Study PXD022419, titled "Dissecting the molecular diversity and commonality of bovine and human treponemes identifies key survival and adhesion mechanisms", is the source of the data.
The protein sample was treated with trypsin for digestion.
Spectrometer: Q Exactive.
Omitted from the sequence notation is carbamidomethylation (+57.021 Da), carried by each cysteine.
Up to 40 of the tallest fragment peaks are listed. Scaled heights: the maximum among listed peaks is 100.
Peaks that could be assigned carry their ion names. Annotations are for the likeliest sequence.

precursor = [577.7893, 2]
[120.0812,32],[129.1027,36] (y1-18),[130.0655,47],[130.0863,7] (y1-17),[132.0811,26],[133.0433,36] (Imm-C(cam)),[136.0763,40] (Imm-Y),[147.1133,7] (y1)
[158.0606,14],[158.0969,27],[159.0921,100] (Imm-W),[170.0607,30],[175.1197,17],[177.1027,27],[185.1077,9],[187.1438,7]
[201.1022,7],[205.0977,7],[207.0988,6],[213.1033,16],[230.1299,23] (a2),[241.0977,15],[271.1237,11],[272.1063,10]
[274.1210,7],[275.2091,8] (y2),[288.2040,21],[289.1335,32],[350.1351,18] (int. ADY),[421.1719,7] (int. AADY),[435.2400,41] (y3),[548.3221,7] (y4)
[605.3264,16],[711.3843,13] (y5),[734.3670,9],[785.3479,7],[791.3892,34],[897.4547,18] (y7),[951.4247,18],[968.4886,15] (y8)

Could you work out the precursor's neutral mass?
1153.564 Da, obtained as 2 × (m/z − 1.00728).

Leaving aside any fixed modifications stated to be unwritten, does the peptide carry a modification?
Modifications to report: none.

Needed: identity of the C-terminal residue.
That is lysine (K).

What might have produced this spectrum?
WAADYICKK [99%]
Apparently also in the isolation window: GFCGETSELR [z=2] - y1 175.1197, b2 205.0977, y2 288.2040, y5 605.3264, y6 734.3670, y7 791.3892, y8 951.4247